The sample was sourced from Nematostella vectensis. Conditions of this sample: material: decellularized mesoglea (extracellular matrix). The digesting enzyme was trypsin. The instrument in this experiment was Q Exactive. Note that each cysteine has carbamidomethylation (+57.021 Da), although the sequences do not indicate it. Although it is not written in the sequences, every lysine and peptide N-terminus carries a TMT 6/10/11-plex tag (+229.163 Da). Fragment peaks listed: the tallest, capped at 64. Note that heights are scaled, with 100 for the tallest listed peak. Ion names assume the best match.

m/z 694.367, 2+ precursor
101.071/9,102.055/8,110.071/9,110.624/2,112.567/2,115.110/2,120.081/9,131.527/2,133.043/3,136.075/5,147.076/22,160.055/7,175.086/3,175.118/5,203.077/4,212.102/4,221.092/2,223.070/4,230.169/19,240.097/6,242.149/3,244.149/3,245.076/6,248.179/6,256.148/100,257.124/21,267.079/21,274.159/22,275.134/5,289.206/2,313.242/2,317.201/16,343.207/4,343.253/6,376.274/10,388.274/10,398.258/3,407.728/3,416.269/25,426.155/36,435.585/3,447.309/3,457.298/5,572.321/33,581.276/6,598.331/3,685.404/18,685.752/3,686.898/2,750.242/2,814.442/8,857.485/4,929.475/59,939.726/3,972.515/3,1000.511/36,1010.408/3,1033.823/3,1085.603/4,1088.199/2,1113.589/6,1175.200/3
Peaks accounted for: y1 +Q at 147.08, y2 +Q at 275.13, b1 +L at 343.25, b2 +N at 457.30, b3 +D at 572.32, b4 +L at 685.40, b5 +E at 814.44, b6 +D at 929.48, b7 +A at 1000.51, b8 +L at 1113.59, y2-H2O at 257.12, a7 at 972.52, a8 at 1085.60, immonium Q at 101.07, immonium E at 102.06, cleaved tag at 230.17
Sequence: LNDLEDALQQ, high, 99%
Molecular formula: C56[13C]4H99N14[15N]O22; Theoretical neutral mass: 1386.7194 Da; Explained intensity: 41%; Backbone bonds with an ion: 9 of 9; Precursor neutral mass: 1386.719 Da; Termini: one end was not made by the enzyme; Stretches of unproven order: none